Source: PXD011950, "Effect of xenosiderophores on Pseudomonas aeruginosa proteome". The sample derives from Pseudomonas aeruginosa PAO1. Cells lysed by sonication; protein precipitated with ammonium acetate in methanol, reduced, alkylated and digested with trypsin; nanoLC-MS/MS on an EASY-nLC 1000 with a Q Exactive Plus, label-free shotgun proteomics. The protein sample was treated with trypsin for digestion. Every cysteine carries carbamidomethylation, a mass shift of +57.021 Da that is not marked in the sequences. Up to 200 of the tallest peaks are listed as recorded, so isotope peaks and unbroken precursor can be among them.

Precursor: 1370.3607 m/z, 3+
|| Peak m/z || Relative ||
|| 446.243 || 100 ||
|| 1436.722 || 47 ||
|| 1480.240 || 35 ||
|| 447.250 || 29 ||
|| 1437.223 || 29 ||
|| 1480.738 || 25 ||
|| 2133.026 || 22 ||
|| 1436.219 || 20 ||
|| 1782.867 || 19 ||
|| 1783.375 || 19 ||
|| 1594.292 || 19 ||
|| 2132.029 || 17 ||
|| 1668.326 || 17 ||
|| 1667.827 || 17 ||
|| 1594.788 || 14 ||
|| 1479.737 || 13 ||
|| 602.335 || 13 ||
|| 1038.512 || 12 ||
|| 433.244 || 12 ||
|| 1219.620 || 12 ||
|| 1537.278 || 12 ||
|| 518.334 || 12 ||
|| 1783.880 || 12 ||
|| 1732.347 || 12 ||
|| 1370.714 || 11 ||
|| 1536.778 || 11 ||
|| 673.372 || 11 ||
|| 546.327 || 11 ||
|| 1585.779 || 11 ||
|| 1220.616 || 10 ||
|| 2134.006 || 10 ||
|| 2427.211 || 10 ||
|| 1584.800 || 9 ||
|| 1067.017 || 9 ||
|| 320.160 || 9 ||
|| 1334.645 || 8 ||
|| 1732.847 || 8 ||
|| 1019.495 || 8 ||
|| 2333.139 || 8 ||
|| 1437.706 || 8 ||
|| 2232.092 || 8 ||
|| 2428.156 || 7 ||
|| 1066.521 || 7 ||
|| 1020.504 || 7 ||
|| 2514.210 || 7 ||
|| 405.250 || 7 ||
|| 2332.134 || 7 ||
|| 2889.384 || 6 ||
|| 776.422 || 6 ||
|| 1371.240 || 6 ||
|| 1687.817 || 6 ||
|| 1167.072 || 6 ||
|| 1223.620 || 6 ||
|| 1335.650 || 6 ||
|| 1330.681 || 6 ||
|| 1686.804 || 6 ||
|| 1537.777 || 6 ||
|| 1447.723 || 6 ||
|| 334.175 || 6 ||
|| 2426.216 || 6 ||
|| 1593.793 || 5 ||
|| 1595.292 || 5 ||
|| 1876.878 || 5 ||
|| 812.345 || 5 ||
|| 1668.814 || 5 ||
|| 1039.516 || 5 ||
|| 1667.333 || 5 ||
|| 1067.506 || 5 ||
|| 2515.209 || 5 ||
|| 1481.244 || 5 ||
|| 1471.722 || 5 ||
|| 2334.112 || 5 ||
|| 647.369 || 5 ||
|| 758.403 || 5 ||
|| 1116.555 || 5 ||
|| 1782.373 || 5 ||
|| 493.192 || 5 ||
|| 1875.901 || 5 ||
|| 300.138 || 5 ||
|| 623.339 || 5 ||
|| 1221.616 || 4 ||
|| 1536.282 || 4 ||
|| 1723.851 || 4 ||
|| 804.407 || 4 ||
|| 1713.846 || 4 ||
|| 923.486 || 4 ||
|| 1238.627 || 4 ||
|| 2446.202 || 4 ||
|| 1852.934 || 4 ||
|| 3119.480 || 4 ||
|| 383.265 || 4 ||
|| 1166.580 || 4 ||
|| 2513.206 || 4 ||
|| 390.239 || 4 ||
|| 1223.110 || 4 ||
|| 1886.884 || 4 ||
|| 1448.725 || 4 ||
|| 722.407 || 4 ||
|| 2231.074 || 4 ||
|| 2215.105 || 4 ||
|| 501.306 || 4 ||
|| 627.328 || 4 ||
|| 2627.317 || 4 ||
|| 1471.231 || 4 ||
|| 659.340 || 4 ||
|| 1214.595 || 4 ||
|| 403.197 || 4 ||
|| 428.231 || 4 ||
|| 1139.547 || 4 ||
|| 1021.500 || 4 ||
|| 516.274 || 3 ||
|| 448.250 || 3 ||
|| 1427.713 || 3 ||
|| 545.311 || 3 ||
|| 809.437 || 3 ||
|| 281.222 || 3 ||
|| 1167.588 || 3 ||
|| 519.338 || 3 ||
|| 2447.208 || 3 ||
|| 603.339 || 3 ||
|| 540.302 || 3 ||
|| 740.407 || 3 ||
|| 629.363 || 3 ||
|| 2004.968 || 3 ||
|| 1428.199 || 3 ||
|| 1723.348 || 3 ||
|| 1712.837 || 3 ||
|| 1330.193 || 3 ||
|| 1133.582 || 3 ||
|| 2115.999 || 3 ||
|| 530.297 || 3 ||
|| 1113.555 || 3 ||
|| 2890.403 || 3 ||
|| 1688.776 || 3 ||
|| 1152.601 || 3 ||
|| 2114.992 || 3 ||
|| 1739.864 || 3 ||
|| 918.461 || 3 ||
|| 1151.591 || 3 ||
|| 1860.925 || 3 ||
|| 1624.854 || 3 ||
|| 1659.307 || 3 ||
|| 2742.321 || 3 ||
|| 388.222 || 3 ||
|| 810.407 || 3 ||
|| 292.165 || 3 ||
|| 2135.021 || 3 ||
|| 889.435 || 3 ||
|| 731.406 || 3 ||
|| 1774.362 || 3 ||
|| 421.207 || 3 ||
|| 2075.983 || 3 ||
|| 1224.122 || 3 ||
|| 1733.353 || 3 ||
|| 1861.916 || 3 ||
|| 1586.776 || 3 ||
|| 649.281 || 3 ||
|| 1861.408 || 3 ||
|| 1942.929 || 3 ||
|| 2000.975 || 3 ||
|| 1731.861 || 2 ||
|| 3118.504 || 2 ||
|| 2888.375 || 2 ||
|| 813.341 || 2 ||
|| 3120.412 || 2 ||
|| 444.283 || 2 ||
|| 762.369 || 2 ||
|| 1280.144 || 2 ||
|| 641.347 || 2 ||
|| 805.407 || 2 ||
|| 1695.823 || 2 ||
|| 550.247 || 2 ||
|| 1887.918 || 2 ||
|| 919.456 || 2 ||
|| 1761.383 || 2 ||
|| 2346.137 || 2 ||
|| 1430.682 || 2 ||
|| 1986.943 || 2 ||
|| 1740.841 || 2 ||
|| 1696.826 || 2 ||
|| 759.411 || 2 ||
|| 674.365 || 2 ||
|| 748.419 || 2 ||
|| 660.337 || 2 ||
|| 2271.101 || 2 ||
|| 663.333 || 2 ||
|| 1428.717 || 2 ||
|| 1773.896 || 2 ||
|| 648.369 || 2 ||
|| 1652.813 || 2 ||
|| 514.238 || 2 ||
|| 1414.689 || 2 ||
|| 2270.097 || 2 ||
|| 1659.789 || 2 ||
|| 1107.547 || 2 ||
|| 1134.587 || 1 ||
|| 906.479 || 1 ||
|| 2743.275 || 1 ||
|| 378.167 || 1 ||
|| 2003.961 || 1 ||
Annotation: 300.138 internal PMA; 320.160 internal YGV; 334.175 internal LYG; 378.167 internal TEF; 390.239 b3+; 421.207 internal YGVT; 428.231 y4-H2O+; 433.244 internal LYGV; 446.243 y4+; 447.250 y4+ 13C; 448.250 y4+ 13C2; 493.192 internal TEFD; 518.334 a5+; 519.338 a5+ 13C; 540.302 internal PDTLL; 545.311 y5+; 546.327 b5+; 602.335 y6+; 603.339 y6+ 13C; 629.363 b6-H2O+; 641.347 internal PDTLLT; 647.369 b6+; 648.369 b6+ 13C; 673.372 y7+; 748.419 a7+; 758.403 b7-H2O+; 759.411 b7-H2O+ 13C; 776.422 b7+; 804.407 y8+; 805.407 y8+ 13C; 918.461 y9+; 923.486 b8+; 1019.495 y10+; 1020.504 y10+ 13C; 1021.500 y10+ 13C2; 1038.512 b9+; 1039.516 b9+ 13C; 1066.521 y20++; 1067.017 y20++ 13C; 1107.547 y21-NH3++; 1133.582 b10-H2O+; 1134.587 b10-H2O+ 13C; 1151.591 b10+; 1152.601 b10+ 13C; 1166.580 y22++; 1167.072 y22++ 13C; 1214.595 y23-NH3++; 1219.620 y12+; 1220.616 y12+ 13C; 1221.616 y12+ 13C2; 1223.110 y23++; 1223.620 y23++ 13C; 1224.122 y23++ 13C2; 1238.627 b11+; 1330.193 y25++; 1334.645 y13+; 1335.650 y13+ 13C; 1427.713 y27-NH3++; 1430.682 y14-NH3+; 1436.219 y27++; 1436.722 b26-H2O++; 1437.223 b26-H2O++ 13C; 1447.723 y14+; 1448.725 y14+ 13C; 1471.231 y28-NH3++; 1471.722 y28-NH3++ 13C; 1479.737 y28++; 1480.240 b27-H2O++; 1480.738 b27-H2O++ 13C; 1481.244 b27-H2O++ 13C2; 1536.282 y29++; 1536.778 b28-H2O++; 1537.278 b28-H2O++ 13C; 1537.777 b28-H2O++ 13C2; 1584.800 y15+; 1593.793 y30++; 1594.292 y30++ 13C; 1594.788 y30++ 13C2; 1595.292 y30++ 13C3; 1667.333 y31++; 1667.827 y31++ 13C; 1668.326 y31++ 13C2; 1668.814 y31++ 13C3; 1695.823 y16-NH3+; 1696.826 y16-NH3+ 13C; 1712.837 y16+; 1713.846 y16+ 13C; 1723.348 y32-NH3++; 1723.851 y32-NH3++ 13C; 1731.861 y32++; 1773.896 b33-H2O++; 1774.362 b33-NH3++; 1782.373 y33++; 1782.867 b33++; 1783.375 b33++ 13C; 1783.880 b33++ 13C2; 1860.925 b17-H2O+; 1861.916 b17-H2O+ 13C; 1875.901 y17+; 1986.943 y18-NH3+; 2003.961 y18+; 2004.968 y18+ 13C; 2114.992 y20-NH3+; 2115.999 y20-NH3+ 13C; 2132.029 y20+; 2133.026 y20+ 13C; 2231.074 y21+; 2232.092 y21+ 13C; 2332.134 y22+; 2333.139 y22+ 13C; 2427.211 y23-H2O+; 2428.156 y23-NH3+
Rank 1: LLYGVTEFDLSPDTLLTVGAQYQHIDSITNMAGVPMAK, 99%
Modifications: none; Theoretical neutral mass: 4108.0537 Da; Precursor error: +1.6 ppm; Bonds covered: 27 of 37; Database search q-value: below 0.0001; From protein: Fe(3+)-pyochelin receptor (fptA, P42512); Position in protein: 241-278; Taxon: Pseudomonas aeruginosa; Neutral mass: 4108.060 Da; Stretches of unproven order: L1-Y3, G4-V5, P12-D13, T14-L15, G19-A20, S27-I28, P35-K38